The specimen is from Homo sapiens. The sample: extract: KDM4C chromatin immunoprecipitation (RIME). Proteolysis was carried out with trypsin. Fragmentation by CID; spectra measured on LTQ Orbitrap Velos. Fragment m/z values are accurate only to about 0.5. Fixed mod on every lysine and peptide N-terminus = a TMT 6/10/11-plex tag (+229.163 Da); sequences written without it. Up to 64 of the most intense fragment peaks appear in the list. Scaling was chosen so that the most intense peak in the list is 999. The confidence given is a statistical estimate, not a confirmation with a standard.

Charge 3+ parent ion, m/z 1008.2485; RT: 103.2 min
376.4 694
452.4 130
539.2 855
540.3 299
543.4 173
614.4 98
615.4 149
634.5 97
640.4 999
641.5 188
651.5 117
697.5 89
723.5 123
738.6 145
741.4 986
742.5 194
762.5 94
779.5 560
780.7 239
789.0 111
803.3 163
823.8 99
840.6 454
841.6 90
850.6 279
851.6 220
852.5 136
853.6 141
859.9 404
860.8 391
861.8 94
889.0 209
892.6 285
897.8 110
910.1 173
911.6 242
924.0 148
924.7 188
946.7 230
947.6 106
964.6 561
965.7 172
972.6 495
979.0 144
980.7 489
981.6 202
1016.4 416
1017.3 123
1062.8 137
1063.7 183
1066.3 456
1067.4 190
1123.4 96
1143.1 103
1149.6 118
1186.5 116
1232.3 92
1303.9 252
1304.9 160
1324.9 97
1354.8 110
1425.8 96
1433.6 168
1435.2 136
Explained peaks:
376.4  y1
779.5  y4
1066.3  b16 2+
1016.4  b15 2+
892.6  y5
1303.9  y10
780.7  y4 iso1
889.0  b12 2+
924.7  b13 2+
543.4  b3
803.3  b10 2+
1304.9  y10 iso1
738.6  b9 2+
1062.8  y7
651.5  y3
614.4  b4
634.5  y3-NH3
762.5  y4-NH3
Best match: AIEALKEFN[Deamidated]EDGALAVLQQFK
Probability correct: 0.60
Lower-ranked matches: AIEALKEFNEDGALAVLQQFK with an M+1 precursor, 0.20; something else, 0.20
A deamidated peptide is hard to tell from a heavier isotope of the unmodified one.
Observed mass: 3021.724 Da